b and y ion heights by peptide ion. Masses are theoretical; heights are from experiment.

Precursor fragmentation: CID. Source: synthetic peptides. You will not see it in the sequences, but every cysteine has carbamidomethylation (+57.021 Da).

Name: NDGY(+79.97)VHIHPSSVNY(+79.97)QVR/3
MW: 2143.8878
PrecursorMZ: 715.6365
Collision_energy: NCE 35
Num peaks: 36
230.077 4 b2
274.187 1 y2
287.099 2 b3
383.631 2 b6++
402.246 2 y3
440.173 1 b7++
473.213 2 y7++
508.703 3 b8++
516.729 3 y8++
530.128 9 b4
557.229 3 b9++
565.255 59 y9++
600.745 5 b10++
629.197 7 b5
633.785 16 y10++
644.261 5 b11++
645.276 6 y4
690.327 27 y11++
693.796 11 b12++
750.817 3 b13++
759.319 37 y5
766.256 4 b6
808.391 36 y13++
858.387 4 y6
872.332 3 b14++
879.340 6 b7
929.906 11 y14++
936.361 3 b15++
945.419 7 y7
958.416 100 y15++
985.895 4 b16++
1015.930 6 y16++
1016.399 19 b8
1032.451 4 y8
1129.504 7 y9
1266.563 2 y10

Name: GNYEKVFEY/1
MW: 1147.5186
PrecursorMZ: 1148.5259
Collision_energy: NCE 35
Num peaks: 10
335.135 2 b3
464.178 12 b4
557.261 3 y4
592.273 12 b5
685.356 13 y5
691.341 92 b6
814.398 6 y6
838.409 61 b7
967.452 100 b8
977.461 5 y7

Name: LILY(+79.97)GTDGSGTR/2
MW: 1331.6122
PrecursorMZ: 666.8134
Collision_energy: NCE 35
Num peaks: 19
227.175 6 b2
333.188 4 y3
340.259 4 b3
420.220 2 y4
477.242 9 y5
553.729 100 y10++
583.289 14 b4
592.269 7 y6
610.271 5 y11++
640.311 3 b5
693.316 4 y7
741.358 3 b6
750.338 26 y8
856.385 6 b7
913.407 1 b8
993.367 24 y9
1000.439 1 b9
1106.451 27 y10
1158.508 1 b11

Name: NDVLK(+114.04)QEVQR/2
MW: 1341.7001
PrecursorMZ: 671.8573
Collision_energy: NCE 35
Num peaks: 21
230.077 13 b2
303.178 31 y2
329.146 72 b3
330.177 6 y5++
342.687 2 b5++
402.246 35 y3
442.230 19 b4
451.246 10 y6++
507.788 21 y7++
531.289 48 y4
557.322 59 y8++
614.836 92 y9++
659.347 100 y5
684.367 22 b5
812.426 16 b6
901.485 84 y6
941.469 18 b7
1014.569 66 y7
1040.537 27 b8
1113.637 4 y8
1168.596 25 b9

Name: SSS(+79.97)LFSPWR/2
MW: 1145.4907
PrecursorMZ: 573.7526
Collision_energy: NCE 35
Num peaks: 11
175.071 1 b2
361.198 2 y2
458.251 23 y3
486.721 14 y7++
530.237 2 y8++
545.283 100 y4
602.222 5 b5
689.254 2 b6
692.352 20 y5
805.436 3 y6
972.386 3 b8

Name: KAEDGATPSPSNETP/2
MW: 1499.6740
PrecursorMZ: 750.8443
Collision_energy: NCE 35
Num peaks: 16
444.209 4 b4
572.267 16 b6
578.267 1 b12++
642.789 5 b13++
644.289 10 y6
673.315 33 b7
693.313 100 b14++
828.373 27 y8
857.400 15 b9
929.421 14 y9
1041.485 3 b11
1057.480 2 y11
1155.528 2 b12
1172.507 1 y12
1284.570 8 b13
1385.618 10 b14